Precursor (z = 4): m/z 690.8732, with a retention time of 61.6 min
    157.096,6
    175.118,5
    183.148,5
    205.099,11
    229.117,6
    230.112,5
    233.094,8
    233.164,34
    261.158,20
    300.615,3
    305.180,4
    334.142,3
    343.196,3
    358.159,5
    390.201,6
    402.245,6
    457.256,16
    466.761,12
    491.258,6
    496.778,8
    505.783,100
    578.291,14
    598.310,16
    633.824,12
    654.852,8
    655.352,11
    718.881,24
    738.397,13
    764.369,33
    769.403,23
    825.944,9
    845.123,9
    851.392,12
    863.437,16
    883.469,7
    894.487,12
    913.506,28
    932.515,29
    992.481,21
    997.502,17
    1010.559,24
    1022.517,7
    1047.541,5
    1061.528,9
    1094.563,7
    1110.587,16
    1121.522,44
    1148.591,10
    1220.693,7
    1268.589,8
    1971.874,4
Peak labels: 175.118 (y1) | 402.245 (y3) | 738.397 (y6) | 894.487 (y8) | 1094.563 (y10) | 598.310 (y11^2) | 654.852 (y12^2) | 718.881 (y14^2) | 769.403 (y15^2) | 825.944 (y16^2) | 229.117 (b2) | 997.502 (b10) | 1110.587 (b11) | 230.112 (internal-TGA) | 343.196 (internal-LTGA) | 655.352 (y12^2 iso1)
Putative peptide: LDANADRLAGLLTGALTEAGVAHQVQR, probability 90%
Modifications: none | Chemical formula: C117H198N38O39 | Calculated mass: 2759.4678 Da | Precursor mass error: -1.5 ppm | Share of listed intensity explained: 25% | Bonds covered: 12 of 26 | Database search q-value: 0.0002 | Species: Mycolicibacterium smegmatis | Residues the ladder does not order: L1-D2, A3-G10, G14-A15, E18-A19, G20-V21, A22-Q24, V25-Q26
Probably co-isolated: LFEEVWSWGTK, 2+, precursor 691.34. Ions: 261.158 (b2) | 305.180 (y3) | 390.201 (b3) | 491.258 (y4) | 578.291 (y5) | 764.369 (y6) | 863.437 (y7) | 992.481 (y8) | 1121.522 (y9) | 1268.589 (y10)

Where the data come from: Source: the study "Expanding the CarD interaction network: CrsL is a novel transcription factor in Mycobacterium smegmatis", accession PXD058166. The specimen is from Mycolicibacterium smegmatis. Experimental condition: material: cells; genotype: CarD-FLAG; treatment: anhydrotetracycline induction; dose: 1 ng/mL anhydrotetracycline; time: stationary phase (24 h); medium: Middlebrook 7H9 with 0.2% glycerol and 0.05% Tween 80; extract: anti-FLAG immunoprecipitation eluate. Digestion was done with trypsin. MS/MS on Orbitrap Fusion Lumos, fragmentation by HCD.